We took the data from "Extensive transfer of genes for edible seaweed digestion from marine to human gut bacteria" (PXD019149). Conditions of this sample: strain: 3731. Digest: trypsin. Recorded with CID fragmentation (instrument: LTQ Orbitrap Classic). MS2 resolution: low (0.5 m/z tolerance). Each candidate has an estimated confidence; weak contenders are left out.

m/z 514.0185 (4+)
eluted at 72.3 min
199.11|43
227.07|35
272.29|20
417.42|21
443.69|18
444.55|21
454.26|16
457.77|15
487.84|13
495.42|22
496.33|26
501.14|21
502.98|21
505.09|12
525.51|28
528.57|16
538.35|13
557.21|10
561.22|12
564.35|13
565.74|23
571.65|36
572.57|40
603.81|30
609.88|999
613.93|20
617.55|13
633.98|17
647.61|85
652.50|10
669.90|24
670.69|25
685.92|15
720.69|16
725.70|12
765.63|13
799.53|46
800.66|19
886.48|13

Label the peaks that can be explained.
199.11 = a2 | 227.07 = b2 | 417.42 = y7++ | 502.98 = b9++ | 525.51 = y9++ | 609.88 = y16+++ | 647.61 = y17+++

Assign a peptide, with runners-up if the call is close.
LIDELVHLASEEKDNATR
Match confidence: near certain, 99%

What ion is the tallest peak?
The annotation at m/z 609.88 is y16+++, which stands for the last 16 residues (DELVHLASEEKDNATR), charge 3+.